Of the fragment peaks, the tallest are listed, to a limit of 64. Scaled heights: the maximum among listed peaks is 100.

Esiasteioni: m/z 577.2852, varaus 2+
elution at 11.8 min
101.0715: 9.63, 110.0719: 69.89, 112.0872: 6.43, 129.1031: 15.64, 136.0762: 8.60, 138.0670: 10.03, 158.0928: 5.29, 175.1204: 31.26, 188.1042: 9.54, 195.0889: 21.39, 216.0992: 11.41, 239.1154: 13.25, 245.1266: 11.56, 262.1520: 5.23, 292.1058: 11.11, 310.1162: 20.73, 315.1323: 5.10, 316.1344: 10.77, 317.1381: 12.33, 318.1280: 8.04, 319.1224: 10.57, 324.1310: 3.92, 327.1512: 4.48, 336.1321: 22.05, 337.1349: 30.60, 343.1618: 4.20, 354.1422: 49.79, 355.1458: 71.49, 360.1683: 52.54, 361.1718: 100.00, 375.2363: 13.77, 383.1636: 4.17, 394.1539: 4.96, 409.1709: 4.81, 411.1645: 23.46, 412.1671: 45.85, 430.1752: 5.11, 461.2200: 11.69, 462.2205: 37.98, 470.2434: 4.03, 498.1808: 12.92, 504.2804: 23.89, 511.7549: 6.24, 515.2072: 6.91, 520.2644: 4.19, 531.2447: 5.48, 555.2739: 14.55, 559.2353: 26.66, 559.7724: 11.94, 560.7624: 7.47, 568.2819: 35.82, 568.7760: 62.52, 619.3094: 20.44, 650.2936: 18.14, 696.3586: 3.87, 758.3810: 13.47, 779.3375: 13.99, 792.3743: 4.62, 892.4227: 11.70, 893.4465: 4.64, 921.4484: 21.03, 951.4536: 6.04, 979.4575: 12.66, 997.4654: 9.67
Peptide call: NTYRDELSR, almost certain, 99%
Molecular formula: C47H76N16O18
Explained intensity: 31%
Bond coverage: 7 of 8
Protein: CTP synthase (pyrG, A0A1M6KBS1)
Location: 467-475
Measured neutral mass: 1152.556 Da
Cleavage: one end was not made by the enzyme
Order not fixed by the main ion series: Y3-R4
Peak labels:
101.0715: 9.63 <unassigned>, 110.0719: 69.89 <unassigned>, 112.0872: 6.43 <Imm-R-NH3>, 129.1031: 15.64 <unassigned>, 136.0762: 8.60 <Imm-Y>, 138.0670: 10.03 <unassigned>, 158.0928: 5.29 <y1-NH3>, 175.1204: 31.26 <y1>, 188.1042: 9.54 <a2>, 195.0889: 21.39 <unassigned>, 216.0992: 11.41 <b2>, 239.1154: 13.25 <unassigned>, 245.1266: 11.56 <y2-NH3>, 262.1520: 5.23 <y2>, 292.1058: 11.11 <unassigned>, 310.1162: 20.73 <unassigned>, 315.1323: 5.10 <unassigned>, 316.1344: 10.77 <unassigned>, 317.1381: 12.33 <b5-NH3^2+>, 318.1280: 8.04 <unassigned>, 319.1224: 10.57 <unassigned>, 324.1310: 3.92 <unassigned>, 327.1512: 4.48 <unassigned>, 336.1321: 22.05 <unassigned>, 337.1349: 30.60 <unassigned>, 343.1618: 4.20 <unassigned>, 354.1422: 49.79 <unassigned>, 355.1458: 71.49 <unassigned>, 360.1683: 52.54 <unassigned>, 361.1718: 100.00 <unassigned>, 375.2363: 13.77 <y3>, 383.1636: 4.17 <unassigned>, 394.1539: 4.96 <unassigned>, 409.1709: 4.81 <unassigned>, 411.1645: 23.46 <unassigned>, 412.1671: 45.85 <unassigned>, 430.1752: 5.11 <unassigned>, 461.2200: 11.69 <unassigned>, 462.2205: 37.98 <unassigned>, 470.2434: 4.03 <unassigned>, 498.1808: 12.92 <unassigned>, 504.2804: 23.89 <y4>, 511.7549: 6.24 <y8-NH3^2+>, 515.2072: 6.91 <unassigned>, 520.2644: 4.19 <y8^2+>, 531.2447: 5.48 <unassigned>, 555.2739: 14.55 <unassigned>, 559.2353: 26.66 <unassigned>, 559.7724: 11.94 <unassigned>, 560.7624: 7.47 <unassigned>, 568.2819: 35.82 <precursor-H2O^2+>, 568.7760: 62.52 <precursor-NH3^2+>, 619.3094: 20.44 <y5>, 650.2936: 18.14 <b5>, 696.3586: 3.87 <unassigned>, 758.3810: 13.47 <y6-NH3>, 779.3375: 13.99 <b6>, 792.3743: 4.62 <unassigned>, 892.4227: 11.70 <b7>, 893.4465: 4.64 <unassigned>, 921.4484: 21.03 <y7-NH3>, 951.4536: 6.04 <a8>, 979.4575: 12.66 <b8>, 997.4654: 9.67 <unassigned>

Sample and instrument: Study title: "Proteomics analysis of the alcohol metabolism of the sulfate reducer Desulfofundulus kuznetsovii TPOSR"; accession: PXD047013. The specimen is from Desulfofundulus sp. TPOSR. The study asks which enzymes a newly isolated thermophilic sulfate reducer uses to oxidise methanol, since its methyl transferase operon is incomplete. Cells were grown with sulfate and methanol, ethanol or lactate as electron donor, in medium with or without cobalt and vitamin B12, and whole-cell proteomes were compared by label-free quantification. For digestion, trypsin was used. Setup: Orbitrap Exploris 480, HCD.